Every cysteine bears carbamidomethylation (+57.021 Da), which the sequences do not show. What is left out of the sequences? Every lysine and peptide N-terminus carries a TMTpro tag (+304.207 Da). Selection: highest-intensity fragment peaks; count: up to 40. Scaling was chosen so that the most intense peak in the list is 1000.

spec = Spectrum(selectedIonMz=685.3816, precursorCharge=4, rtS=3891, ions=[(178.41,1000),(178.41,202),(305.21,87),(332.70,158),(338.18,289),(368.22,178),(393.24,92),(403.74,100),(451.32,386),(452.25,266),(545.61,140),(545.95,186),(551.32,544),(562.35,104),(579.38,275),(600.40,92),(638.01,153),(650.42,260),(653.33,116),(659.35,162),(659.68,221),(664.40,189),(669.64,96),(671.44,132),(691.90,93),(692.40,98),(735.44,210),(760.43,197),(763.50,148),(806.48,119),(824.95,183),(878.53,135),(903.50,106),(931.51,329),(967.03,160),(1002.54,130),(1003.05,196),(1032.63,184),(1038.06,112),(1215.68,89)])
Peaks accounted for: none made
Proposed sequence: none found

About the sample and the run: Sample species: Homo sapiens. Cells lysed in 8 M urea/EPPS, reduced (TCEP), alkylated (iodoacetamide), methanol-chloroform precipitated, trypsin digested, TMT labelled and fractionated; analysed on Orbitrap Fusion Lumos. Cleavage enzyme: trypsin. The peptide ions were fragmented by HCD; the mass spectrometer was Orbitrap Fusion Lumos.